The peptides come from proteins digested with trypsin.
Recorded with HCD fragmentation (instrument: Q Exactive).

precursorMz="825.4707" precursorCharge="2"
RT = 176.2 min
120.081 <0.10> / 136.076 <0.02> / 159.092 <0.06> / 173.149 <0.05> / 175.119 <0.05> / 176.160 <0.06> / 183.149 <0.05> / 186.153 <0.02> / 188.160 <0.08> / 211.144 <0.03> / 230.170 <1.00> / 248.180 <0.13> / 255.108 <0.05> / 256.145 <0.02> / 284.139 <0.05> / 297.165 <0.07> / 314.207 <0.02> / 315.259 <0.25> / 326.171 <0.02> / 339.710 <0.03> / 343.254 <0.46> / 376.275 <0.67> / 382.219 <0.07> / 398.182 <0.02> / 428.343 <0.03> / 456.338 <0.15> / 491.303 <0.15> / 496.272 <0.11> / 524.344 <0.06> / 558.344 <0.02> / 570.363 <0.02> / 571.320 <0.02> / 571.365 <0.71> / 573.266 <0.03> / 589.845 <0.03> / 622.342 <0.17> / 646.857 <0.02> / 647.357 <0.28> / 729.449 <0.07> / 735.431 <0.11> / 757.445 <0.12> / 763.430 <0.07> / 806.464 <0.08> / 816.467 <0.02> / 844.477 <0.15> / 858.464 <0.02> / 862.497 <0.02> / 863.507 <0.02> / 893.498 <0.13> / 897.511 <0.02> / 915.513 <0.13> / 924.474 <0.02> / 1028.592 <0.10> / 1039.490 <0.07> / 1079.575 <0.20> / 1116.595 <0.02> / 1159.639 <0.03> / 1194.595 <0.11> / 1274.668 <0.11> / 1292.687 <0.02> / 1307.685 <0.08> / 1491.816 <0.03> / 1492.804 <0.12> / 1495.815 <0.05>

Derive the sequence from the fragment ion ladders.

At charge 2+, a precursor m/z of 825.4707 gives a neutral mass of 1648.927 Da.

y-ion series, C-terminus onward, starting at 19.018 (water plus a proton):
y1 376.275: +357.257 = K(+229.16)
y2 491.303: +115.028 = D
y3 622.342: +131.039 = M
y4 735.431: +113.089 = L/I
y5 806.464: +71.033 = A
y6 893.498: +87.034 = S
y7 1079.575: +186.077 = W
y8 1194.595: +115.020 = D
y9 1307.685: +113.090 = L/I
End of the y ladder to MH+: 342.25 = L/I with the terminal +229.16

Reading from the N-terminal end, the b series starts at a proton (1.007):
b1 343.254: +342.247 = L/I with the terminal +229.16
b2 456.338: +113.084 = L/I
b3 571.365: +115.027 = D
b4 757.445: +186.080 = W
b5 844.477: +87.032 = S
b6 915.513: +71.036 = A
b7 1028.592: +113.079 = L/I
b8 1159.639: +131.047 = M
b9 1274.668: +115.029 = D
The last b ion falls 357.26 short of MH+ minus water, which corresponds to K(+229.16)

The matched peptide reads (+229.16)-LIDWSALMDK(+229.16) and has a calculated mass of 1648.926 Da. Note that the steps do not separate L from I.

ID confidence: near certain, 99%
Annotated peaks:
376.275 → y1
491.303 → y2
622.342 → y3
735.431 → y4
806.464 → y5
893.498 → y6
1079.575 → y7
1194.595 → y8
1307.685 → y9
343.254 → b1
456.338 → b2
571.365 → b3
757.445 → b4
844.477 → b5
915.513 → b6
1028.592 → b7
1159.639 → b8
1274.668 → b9
897.511 → b6-H2O
315.259 → a1
428.343 → a2
729.449 → a4
816.467 → prec-H2O++
159.092 → imm(W)
230.170 → tag ion